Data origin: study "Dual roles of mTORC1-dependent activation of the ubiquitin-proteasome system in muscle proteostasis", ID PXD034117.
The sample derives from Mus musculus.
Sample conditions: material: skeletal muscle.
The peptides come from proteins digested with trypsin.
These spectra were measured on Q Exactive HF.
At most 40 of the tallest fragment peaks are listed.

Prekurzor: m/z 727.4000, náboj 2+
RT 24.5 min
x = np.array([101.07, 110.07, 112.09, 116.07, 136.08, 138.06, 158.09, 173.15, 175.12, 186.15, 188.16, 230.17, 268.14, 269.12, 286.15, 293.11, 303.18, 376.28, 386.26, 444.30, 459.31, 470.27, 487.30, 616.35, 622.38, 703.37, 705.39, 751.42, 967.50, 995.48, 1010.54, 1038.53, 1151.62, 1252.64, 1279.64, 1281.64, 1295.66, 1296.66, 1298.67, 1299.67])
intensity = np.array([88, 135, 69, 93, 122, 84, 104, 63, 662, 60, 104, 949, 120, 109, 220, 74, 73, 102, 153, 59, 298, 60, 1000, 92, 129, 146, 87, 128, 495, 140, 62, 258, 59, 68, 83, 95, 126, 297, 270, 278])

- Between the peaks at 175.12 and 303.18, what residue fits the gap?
  The interval measures 128.06 and matches glutamine (Q), residue mass 128.06.

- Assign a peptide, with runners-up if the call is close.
  TK(tmt)YETDAIQR, 0.99

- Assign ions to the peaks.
  487.30 y4, 230.17 whole tag, 175.12 y1, 967.50 b6, 459.31 b2, 1038.53 b7, 286.15 y2-NH3, 703.37 y6, 995.48 y8, 622.38 b3, 751.42 b4, 136.08 imm Y, 158.09 y1-NH3, 101.07 imm Q, 293.11 int YE, 303.18 y2, 112.09 imm R-NH3, 1010.54 a7, 470.27 y4-NH3, 1151.62 b8

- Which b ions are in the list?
  b2, b3, b4, b6, b7 and b8.

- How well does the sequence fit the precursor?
  The calculated m/z equals 727.3961; accordingly, the error equals +5.4 ppm.

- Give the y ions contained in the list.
  y1, y2, y4, y6 and y8.